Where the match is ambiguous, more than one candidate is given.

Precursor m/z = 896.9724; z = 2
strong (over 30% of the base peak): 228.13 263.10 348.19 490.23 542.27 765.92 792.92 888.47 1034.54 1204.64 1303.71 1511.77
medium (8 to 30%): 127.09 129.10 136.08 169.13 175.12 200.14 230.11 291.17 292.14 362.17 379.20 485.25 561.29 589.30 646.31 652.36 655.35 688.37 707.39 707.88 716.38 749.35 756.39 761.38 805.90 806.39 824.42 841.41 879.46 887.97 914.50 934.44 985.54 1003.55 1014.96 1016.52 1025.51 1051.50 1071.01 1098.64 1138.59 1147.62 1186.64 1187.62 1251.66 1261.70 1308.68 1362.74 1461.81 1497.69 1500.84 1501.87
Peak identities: {"y3": 291.17, "y4": 348.19, "y5": 485.25, "y6": 542.27, "y7": 655.35, "y10": 1034.54, "y11": 1147.62, "y12": 1204.64, "y13": 1303.71, "y13^2": 652.36, "y14^2": 716.38, "y15^2": 765.92, "b2": 263.10, "b3": 362.17, "b4": 490.23, "b5": 589.30, "b6": 646.31, "b9": 1025.51, "b10": 1138.59, "b12": 1308.68, "y1-H2O": 129.10, "y9-H2O": 879.46, "y10-H2O": 1016.52, "y12-H2O": 1186.64, "y12-NH3": 1187.62, "y14-H2O^2": 707.39, "y14-NH3^2": 707.88, "b10-NH3^2": 561.29, "parent-H2O^2": 887.97, "parent-NH3^2": 888.47, "int VQ-CO": 200.14, "int VQ": 228.13}
Candidate peptides:
- FDVQVGLHELLGHGSGK	very high
Chemical formula: C80H125N23O24
Share of listed intensity explained: 61%
Species: Homo sapiens
Order not fixed by the main ion series: F1-D2, H8-E9, S15-K17

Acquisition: Organism of origin: Homo sapiens. The sample: run type: fraction series; strain: Hep3B; material: cells; health: hepatocellular carcinoma; method: Q Exactive, data-dependent LC-MS/MS; fraction: fraction 15. Fragmentation | HCD.